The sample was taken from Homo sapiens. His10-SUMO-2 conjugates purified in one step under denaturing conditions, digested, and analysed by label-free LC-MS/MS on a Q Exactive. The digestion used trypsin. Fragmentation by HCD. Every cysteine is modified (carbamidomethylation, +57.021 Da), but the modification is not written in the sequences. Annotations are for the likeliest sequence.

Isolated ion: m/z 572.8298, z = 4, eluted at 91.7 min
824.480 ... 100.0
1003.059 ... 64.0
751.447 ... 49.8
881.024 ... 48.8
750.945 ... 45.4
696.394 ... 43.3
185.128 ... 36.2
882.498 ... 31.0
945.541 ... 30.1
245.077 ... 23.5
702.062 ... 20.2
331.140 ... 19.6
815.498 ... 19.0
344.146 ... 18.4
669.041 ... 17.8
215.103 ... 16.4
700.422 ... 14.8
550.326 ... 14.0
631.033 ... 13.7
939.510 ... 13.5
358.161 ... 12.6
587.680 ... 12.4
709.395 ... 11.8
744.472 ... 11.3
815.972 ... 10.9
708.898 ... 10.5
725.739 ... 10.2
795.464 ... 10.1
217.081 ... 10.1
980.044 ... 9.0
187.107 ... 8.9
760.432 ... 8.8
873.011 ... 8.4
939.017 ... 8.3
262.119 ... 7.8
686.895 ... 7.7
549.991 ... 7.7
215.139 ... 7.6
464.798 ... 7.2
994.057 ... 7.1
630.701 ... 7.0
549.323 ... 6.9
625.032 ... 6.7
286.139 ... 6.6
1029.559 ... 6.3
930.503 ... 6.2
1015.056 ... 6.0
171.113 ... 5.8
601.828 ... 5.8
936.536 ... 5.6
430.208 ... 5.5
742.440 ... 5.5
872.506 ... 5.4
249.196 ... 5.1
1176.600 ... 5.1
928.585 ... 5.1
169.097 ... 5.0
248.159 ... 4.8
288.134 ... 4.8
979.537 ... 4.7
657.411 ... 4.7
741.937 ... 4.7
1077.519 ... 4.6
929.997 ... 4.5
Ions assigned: 744.472 (y7), 815.498 (y8), 928.585 (y9), 464.798 (y9^2+), 700.422 (y13^2+), 750.945 (y14^2+), 824.480 (y15^2+), 549.991 (y15^3+), 881.024 (y16^2+), 587.680 (y16^3+), 945.541 (y17^2+), 630.701 (y17^3+), 1003.059 (y18^2+), 669.041 (y18^3+), 702.062 (y19^3+), 725.739 (y20^3+), 185.128 (b2), 1015.056 (b19^2+), 741.937 (y14-H2O^2+), 742.440 (y14-NH3^2+), 815.972 (y15-NH3^2+), 872.506 (y16-NH3^2+), 936.536 (y17-H2O^2+), 994.057 (y18-H2O^2+), 171.113 (internal-AV), 187.107 (internal-VD-CO), 215.103 (internal-VD), 217.081 (internal-DE-CO), 245.077 (internal-DE), 286.139 (internal-AVD), 344.146 (internal-VDE), 358.161 (internal-DEL), 550.326 (y15^3+ iso1), 631.033 (y17^3+ iso1), 751.447 (y14^2+ iso1), 873.011 (y16-NH3^2+ iso1)
Potential peptides:
1. IAVDELFTSLRDIAGARSLLK: confident, 99%
Chemical formula: C102H174N28O31 | Precursor mass error: +0.0 ppm | Bond coverage: 12 of 20 | From protein: Sec1 family domain-containing protein 2 (SCFD2, Q8WU76) | Position in protein: 535-555 | Taxon: Homo sapiens